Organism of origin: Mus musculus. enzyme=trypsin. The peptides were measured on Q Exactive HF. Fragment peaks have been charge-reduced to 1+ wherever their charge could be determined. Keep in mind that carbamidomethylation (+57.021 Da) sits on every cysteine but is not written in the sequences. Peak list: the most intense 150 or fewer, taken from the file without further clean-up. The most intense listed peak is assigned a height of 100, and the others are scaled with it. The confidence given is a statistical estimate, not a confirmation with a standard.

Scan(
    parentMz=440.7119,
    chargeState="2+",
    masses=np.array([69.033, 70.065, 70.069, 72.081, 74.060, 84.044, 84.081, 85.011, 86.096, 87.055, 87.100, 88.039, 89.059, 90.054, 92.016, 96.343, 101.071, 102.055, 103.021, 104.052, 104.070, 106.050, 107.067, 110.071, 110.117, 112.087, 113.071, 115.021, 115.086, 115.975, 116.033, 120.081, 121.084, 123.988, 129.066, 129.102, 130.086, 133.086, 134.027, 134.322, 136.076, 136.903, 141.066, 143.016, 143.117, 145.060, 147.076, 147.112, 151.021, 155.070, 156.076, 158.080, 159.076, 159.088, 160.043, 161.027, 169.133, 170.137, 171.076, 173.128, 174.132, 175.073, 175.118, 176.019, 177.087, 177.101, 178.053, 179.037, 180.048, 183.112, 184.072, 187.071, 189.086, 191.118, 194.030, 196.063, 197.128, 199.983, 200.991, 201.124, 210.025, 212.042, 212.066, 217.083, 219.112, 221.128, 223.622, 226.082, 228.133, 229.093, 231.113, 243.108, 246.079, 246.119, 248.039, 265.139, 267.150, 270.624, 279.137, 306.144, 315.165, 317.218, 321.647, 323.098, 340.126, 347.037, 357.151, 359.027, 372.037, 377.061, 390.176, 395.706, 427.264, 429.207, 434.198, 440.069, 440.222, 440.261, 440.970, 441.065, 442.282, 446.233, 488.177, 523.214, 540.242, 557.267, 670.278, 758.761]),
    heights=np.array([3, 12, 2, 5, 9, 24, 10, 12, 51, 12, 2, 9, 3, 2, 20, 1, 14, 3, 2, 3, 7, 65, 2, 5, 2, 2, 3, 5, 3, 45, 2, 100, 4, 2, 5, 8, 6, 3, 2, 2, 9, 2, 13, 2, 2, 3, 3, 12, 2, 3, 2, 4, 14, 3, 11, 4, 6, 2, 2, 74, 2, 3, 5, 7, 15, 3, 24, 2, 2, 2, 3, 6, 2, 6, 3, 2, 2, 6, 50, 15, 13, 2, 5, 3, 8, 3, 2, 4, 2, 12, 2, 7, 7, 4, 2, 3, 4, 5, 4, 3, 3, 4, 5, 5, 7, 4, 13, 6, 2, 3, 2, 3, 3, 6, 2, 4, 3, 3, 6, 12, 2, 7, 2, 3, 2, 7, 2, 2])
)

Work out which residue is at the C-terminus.
S, serine.

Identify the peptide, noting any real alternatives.
SLNNQFAS - 98%

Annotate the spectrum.
120.081 Imm-F | 173.128 a2 | 106.050 y1 | 86.096 Imm-L/I | 84.044 Imm-Q-NH3 | 201.124 b2 | 177.087 y2 | 159.076 y2-H2O | 101.071 Imm-Q | 357.151 int NNQ | 87.055 Imm-N | 88.039 y1-H2O | 557.267 b5 | 429.207 b4 | 121.084 Imm-F isotope | 306.144 y3-H2O | 315.165 b3 | 434.198 y4-H2O | 540.242 b5-NH3 | 390.176 int NQF | 183.112 b2-H2O | 174.132 a2 isotope | 87.100 Imm-L/I isotope

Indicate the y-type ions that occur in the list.
y1 and y2.

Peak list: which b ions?
b2, b3, b4 and b5.

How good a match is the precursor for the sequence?
The theoretical m/z is 440.7116, which gives an error of +0.7 ppm.